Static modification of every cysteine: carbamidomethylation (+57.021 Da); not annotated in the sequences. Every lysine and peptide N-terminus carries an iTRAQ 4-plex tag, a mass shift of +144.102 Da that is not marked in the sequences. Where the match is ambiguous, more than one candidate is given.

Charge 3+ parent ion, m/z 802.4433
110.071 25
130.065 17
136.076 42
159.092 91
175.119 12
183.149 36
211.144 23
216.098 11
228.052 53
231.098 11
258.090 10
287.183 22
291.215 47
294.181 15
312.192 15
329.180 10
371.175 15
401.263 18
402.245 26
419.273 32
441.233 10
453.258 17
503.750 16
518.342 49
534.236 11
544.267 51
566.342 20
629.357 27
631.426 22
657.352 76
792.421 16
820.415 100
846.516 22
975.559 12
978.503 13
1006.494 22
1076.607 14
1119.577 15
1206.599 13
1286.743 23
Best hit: AAPCIYWLPLTESQIVQK
Confidence in the match: 99%
Modified residues: only the fixed ones; Precursor mass error: +0.5 ppm; Matched intensity: 84%; Backbone bonds with an ion: 13 of 17; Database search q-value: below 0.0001; Protein match: Apoptotic chromatin condensation inducer in the nucleus (Acin1, Q9JIX8); Residues: 1219-1236; Protein's organism: Mus musculus; Precursor neutral mass: 2404.308 Da; Order not fixed by the main ion series: A1-A2, P3-C4, P9-L10, S13-Q14
Fragment assignments: 136.076 = Imm-Y, 159.092 = Imm-W, 183.149 = int LP-CO, 211.144 = int LP, 216.098 = int SQ, 231.098 = int TE, 258.090 = int PC, 287.183 = b2, 291.215 = y1, 294.181 = int PLT-H2O, 312.192 = int PLT, 329.180 = int SQI, 371.175 = int PCI, 401.263 = y2-H2O, 402.245 = y2-NH3, 419.273 = y2, 441.233 = int PLTE, 518.342 = y3, 534.236 = int PCIY, 544.267 = b4, 629.357 = a5, 631.426 = y4, 657.352 = b5, 792.421 = a6, 820.415 = b6, 846.516 = y6, 975.559 = y7, 978.503 = a7, 1006.494 = b7, 1076.607 = y8, 1119.577 = b8, 1286.743 = y10

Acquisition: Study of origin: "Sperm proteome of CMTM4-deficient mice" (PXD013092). Derived from Mus musculus. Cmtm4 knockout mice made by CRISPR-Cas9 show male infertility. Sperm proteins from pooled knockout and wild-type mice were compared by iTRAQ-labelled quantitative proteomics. Recorded for this sample: material: sperm; itraq mix: Cmtm4 knockout and wild type. Proteolysis was carried out with trypsin. The peptides were measured on Q Exactive.